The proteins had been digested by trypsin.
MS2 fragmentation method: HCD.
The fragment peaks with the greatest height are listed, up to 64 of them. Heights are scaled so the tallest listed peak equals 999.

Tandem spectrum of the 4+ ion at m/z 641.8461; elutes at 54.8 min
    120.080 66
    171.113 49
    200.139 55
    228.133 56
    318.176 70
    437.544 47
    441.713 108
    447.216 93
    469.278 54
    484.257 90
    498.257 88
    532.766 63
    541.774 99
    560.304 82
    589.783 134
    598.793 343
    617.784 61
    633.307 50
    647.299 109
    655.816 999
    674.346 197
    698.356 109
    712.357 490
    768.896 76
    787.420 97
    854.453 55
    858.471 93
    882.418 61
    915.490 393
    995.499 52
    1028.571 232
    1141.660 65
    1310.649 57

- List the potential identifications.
  (+42.01)-FRGHLDNISNNLLIGAINIENGK (prob. 99%)

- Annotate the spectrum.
  y3: 318.176
y4: 447.216
y5: 560.304
y6: 674.346
y7: 787.420
y8: 858.471
y9: 915.490
y10: 1028.571
y11: 1141.660
b7: 882.418
b7(2+): 441.713
b8: 995.499
b8(2+): 498.257
b9(2+): 541.774
b10(2+): 598.793
b11(2+): 655.816
b11(3+): 437.544
b12(2+): 712.357
b13(2+): 768.896
b9-H2O(2+): 532.766
b10-H2O(2+): 589.783
b11-NH3(2+): 647.299
internal IG: 171.113
internal NI-CO: 200.139
internal NI: 228.133
Imm-F: 120.080

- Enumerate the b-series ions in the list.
  b7, b8, b9, b10, b11, b12 and b13.